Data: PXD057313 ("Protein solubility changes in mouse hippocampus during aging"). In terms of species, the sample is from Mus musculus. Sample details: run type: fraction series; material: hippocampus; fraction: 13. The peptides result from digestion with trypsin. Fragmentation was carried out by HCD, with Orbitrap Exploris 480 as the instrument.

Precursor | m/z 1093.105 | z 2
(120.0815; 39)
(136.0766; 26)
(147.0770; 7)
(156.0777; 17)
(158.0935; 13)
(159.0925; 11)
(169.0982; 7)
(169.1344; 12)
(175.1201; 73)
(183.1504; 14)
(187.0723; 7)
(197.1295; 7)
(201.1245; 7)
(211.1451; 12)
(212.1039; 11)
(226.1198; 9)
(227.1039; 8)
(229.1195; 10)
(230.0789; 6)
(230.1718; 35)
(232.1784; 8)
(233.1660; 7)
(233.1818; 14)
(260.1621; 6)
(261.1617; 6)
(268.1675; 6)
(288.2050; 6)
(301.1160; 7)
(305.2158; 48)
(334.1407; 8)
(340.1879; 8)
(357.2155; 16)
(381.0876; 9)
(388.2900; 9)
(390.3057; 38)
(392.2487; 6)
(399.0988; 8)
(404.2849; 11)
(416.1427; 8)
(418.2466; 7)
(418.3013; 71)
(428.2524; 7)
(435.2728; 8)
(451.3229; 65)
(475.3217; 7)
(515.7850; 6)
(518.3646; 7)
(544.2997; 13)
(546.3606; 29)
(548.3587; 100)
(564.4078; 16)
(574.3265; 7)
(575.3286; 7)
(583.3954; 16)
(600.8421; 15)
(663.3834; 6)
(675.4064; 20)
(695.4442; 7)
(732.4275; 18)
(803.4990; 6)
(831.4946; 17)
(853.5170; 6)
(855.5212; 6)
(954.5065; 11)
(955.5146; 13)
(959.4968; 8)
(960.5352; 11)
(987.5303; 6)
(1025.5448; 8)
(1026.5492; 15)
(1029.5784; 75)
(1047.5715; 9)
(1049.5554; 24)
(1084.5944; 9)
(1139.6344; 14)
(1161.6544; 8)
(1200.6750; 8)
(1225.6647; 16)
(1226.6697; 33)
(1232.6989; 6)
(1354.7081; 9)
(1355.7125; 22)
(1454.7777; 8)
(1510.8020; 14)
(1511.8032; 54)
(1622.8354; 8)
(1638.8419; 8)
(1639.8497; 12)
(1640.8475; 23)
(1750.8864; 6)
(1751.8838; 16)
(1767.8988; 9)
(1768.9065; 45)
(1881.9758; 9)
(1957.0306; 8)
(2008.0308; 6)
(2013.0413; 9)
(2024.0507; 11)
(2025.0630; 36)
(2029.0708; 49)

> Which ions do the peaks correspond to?
y1 (175.1201); y2 (288.2050); y3 (435.2728); y4 (548.3587); y5 (663.3834); y8 (954.5065); y9 (1025.5448); y11 (1225.6647); y12 (1354.7081); y14 (1510.8020); y15 (1639.8497); y16 (1767.8988); b1 (418.3013); b2 (546.3606); b3 (675.4064); b4 (732.4275); b5 (831.4946); b6 (960.5352); b7 (1047.5715); y1-NH3 (158.0935); y3-NH3 (418.2466); y16-NH3 (1750.8864); a1 (390.3057); a2 (518.3646); a5 (803.4990); precursor-NH3++ (1084.5944); F immonium (120.0815); Y immonium (136.0766); cleaved tag (305.2158); y15 M+1 (1640.8475)

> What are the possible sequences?
1. [TMTpro]-IQEGVESLAGYADIFLR (very high, 99%)

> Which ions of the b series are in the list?
b1, b2, b3, b4, b5, b6 and b7.

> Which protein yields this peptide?
Propionyl-CoA carboxylase beta chain, mitochondrial (Pccb, Q99MN9), residues 168 to 184.